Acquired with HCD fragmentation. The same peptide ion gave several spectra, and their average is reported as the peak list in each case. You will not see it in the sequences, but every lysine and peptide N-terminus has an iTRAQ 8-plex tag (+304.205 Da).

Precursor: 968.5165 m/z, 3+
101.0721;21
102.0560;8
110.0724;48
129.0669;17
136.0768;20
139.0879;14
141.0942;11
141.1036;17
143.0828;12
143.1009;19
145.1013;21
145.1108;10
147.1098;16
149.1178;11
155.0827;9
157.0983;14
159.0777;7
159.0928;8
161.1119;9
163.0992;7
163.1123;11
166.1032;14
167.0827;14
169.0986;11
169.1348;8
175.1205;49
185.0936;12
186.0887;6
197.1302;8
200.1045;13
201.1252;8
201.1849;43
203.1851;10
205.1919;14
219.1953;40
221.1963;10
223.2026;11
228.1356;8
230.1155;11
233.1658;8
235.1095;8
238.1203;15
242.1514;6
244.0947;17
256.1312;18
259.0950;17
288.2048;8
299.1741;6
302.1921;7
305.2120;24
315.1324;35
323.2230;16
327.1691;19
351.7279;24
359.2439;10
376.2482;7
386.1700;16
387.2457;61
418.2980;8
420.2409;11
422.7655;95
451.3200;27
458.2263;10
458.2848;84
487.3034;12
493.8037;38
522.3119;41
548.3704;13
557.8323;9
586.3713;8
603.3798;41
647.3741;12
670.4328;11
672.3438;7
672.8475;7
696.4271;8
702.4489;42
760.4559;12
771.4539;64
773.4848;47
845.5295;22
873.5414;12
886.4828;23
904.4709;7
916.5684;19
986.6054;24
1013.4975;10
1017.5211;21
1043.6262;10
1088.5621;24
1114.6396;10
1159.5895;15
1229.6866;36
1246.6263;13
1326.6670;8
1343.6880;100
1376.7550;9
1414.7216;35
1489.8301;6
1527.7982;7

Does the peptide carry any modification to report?
No, there is none to report.

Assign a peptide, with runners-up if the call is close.
QAVVAAAAGADFIAPSAAMDGQVQAIR
ID confidence: almost certain

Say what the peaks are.
y1 at 175.12, y2 at 288.20, y3 at 359.24, y4 at 487.30, y5 at 586.37, y7 at 771.45, y8 at 886.48, y9 at 1017.52, y10 at 1088.56, y11 at 1159.59, y12 at 1246.63, y13 at 1343.69, y13^2 at 672.34, y14 at 1414.72, y15 at 1527.80, b3 at 603.38, b4 at 702.45, b5 at 773.48, b8 at 986.61, b9 at 1043.63, b10 at 1114.64, b11 at 1229.69, b12 at 1376.76, b13 at 1489.83, y13-17 at 1326.67, internal AAG at 200.10, internal SAA at 230.12, internal APS-18 at 238.12, internal VAA at 242.15, internal GAD at 244.09, internal APS at 256.13, internal VQA at 299.17, internal AGAD at 315.13, internal APSA at 327.17, Q immonium at 101.07, intact tag at 305.21, y13^2 M+1 at 672.85